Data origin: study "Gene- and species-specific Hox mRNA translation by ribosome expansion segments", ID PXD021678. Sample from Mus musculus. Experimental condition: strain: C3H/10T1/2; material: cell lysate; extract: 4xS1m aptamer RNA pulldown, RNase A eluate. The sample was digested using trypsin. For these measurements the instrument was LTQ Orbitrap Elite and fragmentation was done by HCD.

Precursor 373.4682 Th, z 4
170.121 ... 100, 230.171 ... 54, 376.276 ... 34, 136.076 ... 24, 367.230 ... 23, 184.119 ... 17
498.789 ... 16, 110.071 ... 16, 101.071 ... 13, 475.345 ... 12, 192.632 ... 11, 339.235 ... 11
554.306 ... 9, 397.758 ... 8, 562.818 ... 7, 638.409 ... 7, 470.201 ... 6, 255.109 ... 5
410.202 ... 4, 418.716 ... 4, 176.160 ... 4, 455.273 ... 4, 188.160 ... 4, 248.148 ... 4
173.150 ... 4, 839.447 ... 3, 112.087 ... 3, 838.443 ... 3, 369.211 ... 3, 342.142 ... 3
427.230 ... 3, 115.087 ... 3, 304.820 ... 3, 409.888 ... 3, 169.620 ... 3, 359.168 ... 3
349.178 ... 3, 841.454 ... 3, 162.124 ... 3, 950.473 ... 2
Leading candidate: [TMT6plex]-HQSDRYVK[TMT6plex]
Posterior probability: 99%
Not ruled out: -
PTMs: a TMT 6/10/11-plex tag on the N-terminus and a TMT 6/10/11-plex tag on K8
Chemical formula: C60[13C]8H109N17[15N]2O18
Calculated mass: 1489.8407 Da
Matched intensity: 62%
Bond coverage: 7 of 7
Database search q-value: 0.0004
Neutral mass: 1489.844 Da
Peak identities: [(376.276, "y1"), (475.345, "y2"), (638.409, "y3"), (397.758, "y4^2"), (455.273, "y5^2"), (498.789, "y6^2"), (562.818, "y7^2"), (367.230, "b1"), (184.119, "b1^2"), (248.148, "b2^2"), (349.178, "b4^2"), (427.230, "b5^2"), (554.306, "y7-17^2"), (418.716, "b5-17^2"), (339.235, "a1"), (369.211, "precursor-17^4"), (359.168, "internal SDR"), (101.071, "imm Q"), (110.071, "imm H"), (112.087, "imm R-17"), (136.076, "imm Y"), (230.171, "cleaved tag")]